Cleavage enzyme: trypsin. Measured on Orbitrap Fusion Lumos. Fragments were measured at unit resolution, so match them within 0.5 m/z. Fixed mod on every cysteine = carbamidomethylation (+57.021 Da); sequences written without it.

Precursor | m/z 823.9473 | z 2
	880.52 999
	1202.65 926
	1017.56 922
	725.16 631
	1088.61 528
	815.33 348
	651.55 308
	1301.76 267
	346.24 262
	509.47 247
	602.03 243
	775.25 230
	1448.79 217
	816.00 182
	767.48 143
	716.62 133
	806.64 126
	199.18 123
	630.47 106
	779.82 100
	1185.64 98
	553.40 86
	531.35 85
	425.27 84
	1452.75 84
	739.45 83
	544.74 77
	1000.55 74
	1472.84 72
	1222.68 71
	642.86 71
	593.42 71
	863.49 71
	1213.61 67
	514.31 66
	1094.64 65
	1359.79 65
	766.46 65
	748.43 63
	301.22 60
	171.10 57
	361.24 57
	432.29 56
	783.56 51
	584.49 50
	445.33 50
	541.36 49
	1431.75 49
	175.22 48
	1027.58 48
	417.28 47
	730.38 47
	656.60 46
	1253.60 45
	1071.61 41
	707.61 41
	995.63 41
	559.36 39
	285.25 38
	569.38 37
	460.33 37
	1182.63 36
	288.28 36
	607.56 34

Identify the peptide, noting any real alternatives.
VVFVNAHGGNVQHLR
Confidence: near certain, 99%

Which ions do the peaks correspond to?
880.52 y8+ | 1202.65 y11+ | 1017.56 y9+ | 725.16 y13++ | 1088.61 y10+ | 815.33 parent-H2O++ | 651.55 y12++ | 1301.76 y12+ | 346.24 b3+ | 509.47 y9++ | 602.03 y11++ | 1448.79 y13+ | 767.48 b7+ | 199.18 b2+ | 630.47 b6+ | 1185.64 y11-NH3+ | 553.40 y4+ | 531.35 a5+ | 425.27 y3+ | 739.45 a7+ | 544.74 y10++ | 1000.55 y9-NH3+ | 1472.84 b14+ | 1222.68 b12+ | 1094.64 b11+ | 1359.79 b13+ | 766.46 y6+ | 748.43 y6-H2O+ | 171.10 a2+ | 445.33 b4+ | 541.36 b5-H2O+ | 1431.75 y13-NH3+ | 175.22 y1+ | 417.28 a4+ | 1071.61 y10-NH3+ | 995.63 b10+ | 559.36 b5+ | 288.28 y2+